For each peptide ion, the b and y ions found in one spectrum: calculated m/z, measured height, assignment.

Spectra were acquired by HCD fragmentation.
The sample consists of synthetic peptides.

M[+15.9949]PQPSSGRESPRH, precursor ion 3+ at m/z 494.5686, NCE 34
156.077 5 y1
245.095 5 b2
373.154 6 b3
409.231 2 y3
419.718 2 y7++
463.234 4 y8++
496.263 2 y4
506.750 9 y9++
555.276 100 y10++
619.305 14 y11++
625.305 2 y5
667.832 18 y12++

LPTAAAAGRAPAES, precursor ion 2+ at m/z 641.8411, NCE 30
106.050 4 y1
211.144 34 b2
235.092 2 y2
312.192 25 b3
383.229 25 b4
403.182 22 y4
440.754 4 b10++
454.266 25 b5
474.219 9 y5
524.799 7 b12++
525.303 16 b6
585.299 93 y13++
589.320 34 b13++
596.340 8 b7
630.321 7 y6
687.342 66 y7
758.379 84 y8
809.463 8 b9
829.416 100 y9
880.500 13 b10
900.453 79 y10
971.490 63 y11
1048.590 4 b12
1072.538 71 y12
1169.591 11 y13

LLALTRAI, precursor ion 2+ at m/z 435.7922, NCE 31
132.102 2 y1
227.175 18 b2
298.213 3 b3
359.240 1 y3
460.288 15 y4
573.372 21 y5
644.409 100 y6
757.493 21 y7

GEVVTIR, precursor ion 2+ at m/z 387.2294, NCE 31
175.119 38 y1
187.071 54 b2
286.140 12 b3
288.203 9 y2
389.251 68 y3
488.319 100 y4
587.388 82 y5

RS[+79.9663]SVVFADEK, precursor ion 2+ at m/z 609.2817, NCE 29
147.113 11 y1
276.155 16 y2
391.182 3 y3
462.219 2 y4
609.288 100 y5
708.356 2 y6
756.344 3 b6
807.425 2 y7
827.381 4 b7
942.408 13 b8
1071.451 5 b9

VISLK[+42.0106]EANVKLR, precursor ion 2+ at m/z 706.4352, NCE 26
175.119 8 y1
213.160 14 b2
288.203 7 y2
300.192 11 b3
416.298 9 y3
500.301 14 y8++
515.366 3 y4
556.843 16 y9++
583.381 2 b5
600.359 100 y10++
629.409 8 y5
656.901 18 y11++
700.446 17 y6
712.424 3 b6
783.461 2 b7
829.489 34 y7
897.504 2 b8
996.572 5 b9
999.595 30 y8
1112.679 8 y9
1199.711 42 y10
1237.751 4 b11